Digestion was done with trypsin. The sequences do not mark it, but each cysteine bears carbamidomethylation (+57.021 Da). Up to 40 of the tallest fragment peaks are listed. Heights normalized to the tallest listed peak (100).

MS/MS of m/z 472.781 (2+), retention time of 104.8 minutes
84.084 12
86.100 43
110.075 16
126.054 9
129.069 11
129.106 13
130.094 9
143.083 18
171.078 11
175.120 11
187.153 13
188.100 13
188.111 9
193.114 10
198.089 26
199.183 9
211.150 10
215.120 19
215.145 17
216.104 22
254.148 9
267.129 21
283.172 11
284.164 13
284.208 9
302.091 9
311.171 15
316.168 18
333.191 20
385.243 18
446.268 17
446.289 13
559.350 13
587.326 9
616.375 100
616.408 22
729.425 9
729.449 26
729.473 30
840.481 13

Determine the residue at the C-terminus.
R (arginine).

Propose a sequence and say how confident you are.
NTIGLITGR
Confidence: near certain

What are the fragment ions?
175.120 y1 +R, 333.191 y3 +TG, 446.268 y4 +I, 559.350 y5 +L, 616.375 y6 +G, 729.473 y7 +I, 316.168 y3-NH3, 198.089 b2-H2O, 311.171 b3-H2O, 188.100 a2, 385.243 int TIGL

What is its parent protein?
Bifunctional dihydropteroate synthase/dihydropteroate reductase (folP, O25830, Helicobacter pylori), residues 326 to 334.